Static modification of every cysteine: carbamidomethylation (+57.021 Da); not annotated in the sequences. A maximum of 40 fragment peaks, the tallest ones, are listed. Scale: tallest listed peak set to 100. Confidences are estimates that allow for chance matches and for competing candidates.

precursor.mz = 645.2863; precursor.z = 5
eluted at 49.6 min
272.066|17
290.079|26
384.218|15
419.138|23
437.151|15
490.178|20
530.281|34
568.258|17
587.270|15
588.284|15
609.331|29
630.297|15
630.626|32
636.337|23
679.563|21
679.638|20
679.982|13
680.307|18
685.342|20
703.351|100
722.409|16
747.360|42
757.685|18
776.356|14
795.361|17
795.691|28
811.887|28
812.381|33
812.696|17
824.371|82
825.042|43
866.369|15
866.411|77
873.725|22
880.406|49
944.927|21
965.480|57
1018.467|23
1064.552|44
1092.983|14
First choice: ECFAPFSGGSFFEHEGRPLCENHFHAR (probable)
Molecular formula: C143H196N42O41S2 | Calculated mass: 3221.3985 Da | Intensity explained: 44% | Bonds covered: 11 of 26 | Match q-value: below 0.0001 | Taxon: Homo sapiens
Fragment ions: 530.28 is y4; 747.36 is y12(2+); 811.89 is y13(2+); 880.41 is y14(2+); 587.27 is y14(3+); 944.93 is y15(2+); 630.30 is y15(3+); 1018.47 is y16(2+); 776.36 is y19(3+); 795.36 is y20(3+); 824.37 is y21(3+); 290.08 is b2; 437.15 is b3; 272.07 is b2-H2O; 419.14 is b3-H2O; 490.18 is b4-H2O; 630.63 is y15(3+) isotope; 795.69 is y20(3+) isotope

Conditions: The sample originates from Homo sapiens. Recorded for this sample: material: esophagogastric junction tissue. Enzyme used for proteolysis: trypsin. Data were collected on autoflex.